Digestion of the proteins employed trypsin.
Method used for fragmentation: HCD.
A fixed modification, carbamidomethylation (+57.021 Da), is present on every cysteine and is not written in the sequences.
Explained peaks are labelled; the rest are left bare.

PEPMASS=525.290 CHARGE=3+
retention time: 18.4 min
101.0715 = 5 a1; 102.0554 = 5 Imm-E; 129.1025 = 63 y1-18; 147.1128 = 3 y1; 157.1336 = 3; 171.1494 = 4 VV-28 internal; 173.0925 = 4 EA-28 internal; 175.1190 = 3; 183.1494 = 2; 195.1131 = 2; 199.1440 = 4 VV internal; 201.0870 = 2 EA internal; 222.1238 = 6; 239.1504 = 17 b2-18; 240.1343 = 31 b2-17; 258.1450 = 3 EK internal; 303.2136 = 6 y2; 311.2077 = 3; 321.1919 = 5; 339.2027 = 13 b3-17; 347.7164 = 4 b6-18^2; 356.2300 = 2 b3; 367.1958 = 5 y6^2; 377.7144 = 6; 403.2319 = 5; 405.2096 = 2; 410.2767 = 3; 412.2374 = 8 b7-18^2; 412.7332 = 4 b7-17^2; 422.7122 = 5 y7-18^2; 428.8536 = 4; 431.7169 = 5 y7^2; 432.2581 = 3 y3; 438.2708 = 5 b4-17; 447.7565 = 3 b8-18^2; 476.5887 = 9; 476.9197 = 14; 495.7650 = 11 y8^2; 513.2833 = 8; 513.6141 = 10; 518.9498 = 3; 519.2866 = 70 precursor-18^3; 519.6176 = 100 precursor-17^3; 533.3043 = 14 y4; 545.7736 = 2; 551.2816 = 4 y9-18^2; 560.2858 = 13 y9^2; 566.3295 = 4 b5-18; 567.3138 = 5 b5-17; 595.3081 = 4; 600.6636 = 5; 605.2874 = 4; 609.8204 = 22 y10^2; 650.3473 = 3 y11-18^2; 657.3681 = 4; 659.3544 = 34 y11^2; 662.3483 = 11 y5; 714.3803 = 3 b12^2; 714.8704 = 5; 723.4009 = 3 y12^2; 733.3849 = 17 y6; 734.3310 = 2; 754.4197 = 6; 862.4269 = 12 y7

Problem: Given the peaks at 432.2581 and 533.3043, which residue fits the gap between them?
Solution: For a gap of 101.0462, the match is threonine (T), with residue mass 101.0477.

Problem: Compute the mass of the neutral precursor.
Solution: The value is 1572.848 Da, the product of (m/z − 1.00728) and 3.

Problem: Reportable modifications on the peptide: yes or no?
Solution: No modification to report.

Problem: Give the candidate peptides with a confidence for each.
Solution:
* QKVVEKEAETERK - almost certain, 99%

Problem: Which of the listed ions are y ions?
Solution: y1, y2, y3, y4, y5, y6, y7, y8, y9, y10, y11 and y12.

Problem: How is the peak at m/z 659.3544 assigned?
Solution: That's y11^2 at m/z 659.3544, in other words the last 11 residues (VVEKEAETERK), charge 2+.

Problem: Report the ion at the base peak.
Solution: What appears at m/z 519.6176 is precursor-17^3, namely the whole peptide after loss of ammonia.